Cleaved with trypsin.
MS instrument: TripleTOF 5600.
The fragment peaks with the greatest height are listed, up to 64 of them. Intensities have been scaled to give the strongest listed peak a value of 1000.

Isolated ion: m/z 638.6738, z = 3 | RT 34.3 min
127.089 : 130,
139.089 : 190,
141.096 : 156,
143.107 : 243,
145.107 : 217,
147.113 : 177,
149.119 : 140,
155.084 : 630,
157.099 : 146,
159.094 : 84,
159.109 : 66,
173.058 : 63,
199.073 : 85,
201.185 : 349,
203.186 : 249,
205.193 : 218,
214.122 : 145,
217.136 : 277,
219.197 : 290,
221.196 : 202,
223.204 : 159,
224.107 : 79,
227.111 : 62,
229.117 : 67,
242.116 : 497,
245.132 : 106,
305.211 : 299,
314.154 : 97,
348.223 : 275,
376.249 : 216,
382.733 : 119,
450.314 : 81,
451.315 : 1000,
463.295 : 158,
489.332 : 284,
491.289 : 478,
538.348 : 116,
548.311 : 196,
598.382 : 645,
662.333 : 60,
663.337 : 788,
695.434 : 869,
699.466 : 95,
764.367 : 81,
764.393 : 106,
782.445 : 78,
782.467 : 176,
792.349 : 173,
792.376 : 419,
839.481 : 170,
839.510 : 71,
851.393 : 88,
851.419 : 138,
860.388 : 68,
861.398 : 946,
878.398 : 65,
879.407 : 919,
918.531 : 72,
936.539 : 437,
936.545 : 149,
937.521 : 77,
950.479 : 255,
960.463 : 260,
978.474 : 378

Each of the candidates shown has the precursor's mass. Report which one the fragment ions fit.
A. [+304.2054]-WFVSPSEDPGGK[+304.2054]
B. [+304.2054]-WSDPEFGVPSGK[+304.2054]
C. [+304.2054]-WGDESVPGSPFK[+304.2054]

Answer: C
Count the b and y ions that match: 2 for A, 2 for B and 13 for C.

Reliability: 0.99
Assignments: 451.315 = y1, 598.382 = y2, 695.434 = y3, 348.223 = y3 2+, 782.467 = y4, 839.481 = y5, 936.545 = y6, 491.289 = b1, 548.311 = b2, 663.337 = b3, 792.376 = b4, 879.407 = b5, 978.474 = b6, 382.733 = y4-H2O 2+, 918.531 = y6-H2O, 861.398 = b5-H2O, 960.463 = b6-H2O, 463.295 = a1, 851.419 = a5, 950.479 = a6, 159.094 = immonium W, 305.211 = intact tag